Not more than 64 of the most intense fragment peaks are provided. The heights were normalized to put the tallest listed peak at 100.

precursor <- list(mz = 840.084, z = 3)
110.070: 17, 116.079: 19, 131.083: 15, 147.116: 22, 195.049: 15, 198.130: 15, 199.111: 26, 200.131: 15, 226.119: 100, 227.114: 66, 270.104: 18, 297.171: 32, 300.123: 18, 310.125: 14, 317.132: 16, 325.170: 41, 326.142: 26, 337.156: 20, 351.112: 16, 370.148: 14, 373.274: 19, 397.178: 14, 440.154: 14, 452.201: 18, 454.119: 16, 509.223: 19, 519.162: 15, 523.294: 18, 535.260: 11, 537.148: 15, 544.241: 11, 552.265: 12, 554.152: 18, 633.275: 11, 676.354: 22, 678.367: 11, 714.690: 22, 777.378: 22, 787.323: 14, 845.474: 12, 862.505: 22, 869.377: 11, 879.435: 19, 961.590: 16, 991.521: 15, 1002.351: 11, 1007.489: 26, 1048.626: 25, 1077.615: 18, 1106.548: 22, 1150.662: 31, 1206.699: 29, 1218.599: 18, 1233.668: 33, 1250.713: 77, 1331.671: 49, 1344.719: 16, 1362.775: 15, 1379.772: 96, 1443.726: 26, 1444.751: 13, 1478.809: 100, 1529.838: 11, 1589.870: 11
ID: SDNNGTPEPQVETTSVFRADLLK [fairly confident]
Chemical formula: C107H172N30O40; Calculated monoisotopic mass: 2517.2347 Da; Share of listed intensity explained: 26%; From protein: Oxoglutarate dehydrogenase inhibitor (odhI, Q8NQJ3); Position in protein: 2-24; Organism: Corynebacterium glutamicum; Measured neutral mass: 2517.230 Da; Stretches of unproven order: S1-Q10, F17-D20, L21-K23
Ion assignments:
373.274 y3
845.474 y7-NH3
862.505 y7
961.590 y8
1048.626 y9
1233.668 y11-NH3
1250.713 y11
1379.772 y12
1478.809 y13
1589.870 y14-NH3

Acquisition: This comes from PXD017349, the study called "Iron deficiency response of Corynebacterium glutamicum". The sample was obtained from Corynebacterium glutamicum ATCC 13032. Conditions of this sample: strain: ATCC 13032; genotype: wild type; material: cells; medium: glucose minimal medium; time: late exponential phase; treatment: regular iron; dose: 36 µM iron. The protease used was trypsin. Run on TripleTOF 6600.